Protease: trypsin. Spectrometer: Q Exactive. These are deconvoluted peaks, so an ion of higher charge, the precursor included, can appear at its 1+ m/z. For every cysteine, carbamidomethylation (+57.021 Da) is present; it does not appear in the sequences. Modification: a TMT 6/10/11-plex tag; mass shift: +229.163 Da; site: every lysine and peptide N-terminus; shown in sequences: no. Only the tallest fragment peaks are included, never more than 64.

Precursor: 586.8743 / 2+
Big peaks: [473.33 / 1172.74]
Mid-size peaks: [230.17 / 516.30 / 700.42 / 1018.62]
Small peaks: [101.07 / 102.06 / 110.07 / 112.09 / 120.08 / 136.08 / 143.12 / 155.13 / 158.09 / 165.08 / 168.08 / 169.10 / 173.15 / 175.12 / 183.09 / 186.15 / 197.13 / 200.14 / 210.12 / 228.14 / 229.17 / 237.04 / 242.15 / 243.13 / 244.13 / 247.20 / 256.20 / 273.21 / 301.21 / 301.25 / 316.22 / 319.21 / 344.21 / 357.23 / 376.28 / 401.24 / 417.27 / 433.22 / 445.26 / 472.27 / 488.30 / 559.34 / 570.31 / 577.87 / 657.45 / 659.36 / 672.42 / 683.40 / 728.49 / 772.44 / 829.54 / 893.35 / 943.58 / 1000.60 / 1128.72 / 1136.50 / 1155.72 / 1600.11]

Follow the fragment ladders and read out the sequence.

With a charge of 2+, the precursor at m/z 586.8743 amounts to 1171.734 Da as a neutral molecule.

y ions, from the C-terminus, starting at water plus a proton (19.018):
y1 376.28: +357.26 = K(+229.16)
y2 473.33: +97.05 = P
y4 657.45: +184.12 = a gap that could be A + L/I
y5 728.49: +71.04 = A
y6 829.54: +101.05 = T
Taking the last y ion from MH+ leaves 343.20 = N with the terminal +229.16

b series read N-terminus first; origin at a proton (1.007):
b1 344.21: +343.20 = N with the terminal +229.16
b2 445.26: +101.05 = T
b3 516.30: +71.04 = A
b5 700.42: +184.12 = a gap that could be A + L/I
Last b ion to MH+ minus water: 454.31 = a gap that could be K(+229.16) + P

Putting the steps together: NTA(184.12 Da)PK. This is not a full sequence.

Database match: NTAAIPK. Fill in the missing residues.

AI weighs 184.121, for the gap of 184.12.
The whole peptide comes to 1171.733 Da, against 1171.734 measured.

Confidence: 95%
Interpreted peaks:
230.17 → cleaved tag
244.13 → internal-TAA
316.22 → a1
344.21 → b1
376.28 → y1
417.27 → a2
445.26 → b2
473.33 → y2
488.30 → a3
516.30 → b3
570.31 → b4-NH3
577.87 → p-H2O++
657.45 → y4
672.42 → a5
683.40 → b5-NH3
700.42 → b5
728.49 → y5
829.54 → y6
1172.74 → p